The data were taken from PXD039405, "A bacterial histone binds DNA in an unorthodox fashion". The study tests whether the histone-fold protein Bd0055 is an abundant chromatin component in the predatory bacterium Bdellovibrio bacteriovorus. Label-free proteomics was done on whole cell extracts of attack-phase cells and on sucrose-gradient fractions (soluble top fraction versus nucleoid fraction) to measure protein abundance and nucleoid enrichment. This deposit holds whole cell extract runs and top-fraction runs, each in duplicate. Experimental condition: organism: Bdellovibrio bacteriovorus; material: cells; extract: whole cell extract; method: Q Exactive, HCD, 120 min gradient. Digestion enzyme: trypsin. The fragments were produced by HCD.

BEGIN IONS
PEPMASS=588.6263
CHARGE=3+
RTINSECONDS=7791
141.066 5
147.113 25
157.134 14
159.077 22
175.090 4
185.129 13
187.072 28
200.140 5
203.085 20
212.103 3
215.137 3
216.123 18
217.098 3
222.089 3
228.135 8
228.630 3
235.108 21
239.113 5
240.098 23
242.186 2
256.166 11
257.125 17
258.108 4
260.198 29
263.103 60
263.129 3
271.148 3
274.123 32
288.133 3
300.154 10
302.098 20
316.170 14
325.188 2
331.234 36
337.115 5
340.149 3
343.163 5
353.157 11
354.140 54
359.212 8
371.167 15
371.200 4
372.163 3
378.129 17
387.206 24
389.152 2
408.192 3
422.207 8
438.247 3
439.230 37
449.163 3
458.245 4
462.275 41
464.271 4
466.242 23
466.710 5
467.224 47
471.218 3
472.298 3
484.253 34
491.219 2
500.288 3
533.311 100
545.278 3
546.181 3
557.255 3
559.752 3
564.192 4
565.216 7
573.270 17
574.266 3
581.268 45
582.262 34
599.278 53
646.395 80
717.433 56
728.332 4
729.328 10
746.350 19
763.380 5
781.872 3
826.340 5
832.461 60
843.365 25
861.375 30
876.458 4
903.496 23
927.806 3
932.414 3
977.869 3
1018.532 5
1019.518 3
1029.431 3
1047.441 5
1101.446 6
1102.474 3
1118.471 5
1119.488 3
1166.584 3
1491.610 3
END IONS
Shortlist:
1) QQNIDFDADALAMALK (confidence 99%)
PTMs: none; Error: +0.6 ppm; Protein's organism: Bdellovibrio bacteriovorus; Precursor neutral mass: 1762.857 Da; Order not fixed by the main ion series: none
Fragment assignments: 147.113 is y1; 157.134 is int. AL-CO; 159.077 is int. DA-CO; 175.090 is int. AM-CO; 185.129 is int. AL; 187.072 is int. DA; 200.140 is int. NI-CO; 203.085 is int. AM; 228.135 is int. NI; 235.108 is int. DF-CO; 239.113 is b2-H2O; 240.098 is b2-NH3; 242.186 is y2-H2O; 256.166 is int. ALA; 257.125 is b2; 258.108 is int. ADA; 260.198 is y2; 263.103 is int. DF; 274.123 is int. AMA; 300.154 is int. DAL; 302.098 is int. DAD; 316.170 is int. LAM; 331.234 is y3; 343.163 is int. NID; 353.157 is b3-H2O; 354.140 is b3-NH3; 371.167 is b3; 378.129 is int. DFD; 387.206 is int. ALAM; 462.275 is y4; 466.242 is b4-H2O; 467.224 is b4-NH3; 471.218 is int. QNID; 484.253 is b4; 533.311 is y5; 581.268 is b5-H2O; 599.278 is b5; 646.395 is y6; 717.433 is y7; 728.332 is b6-H2O; 729.328 is b6-NH3; 746.350 is b6; 832.461 is y8; 843.365 is b7-H2O; 861.375 is b7; 903.496 is y9; 932.414 is b8; 1018.532 is y10; 1029.431 is b9-H2O; 1047.441 is b9; 1101.446 is b10-NH3; 1118.471 is b10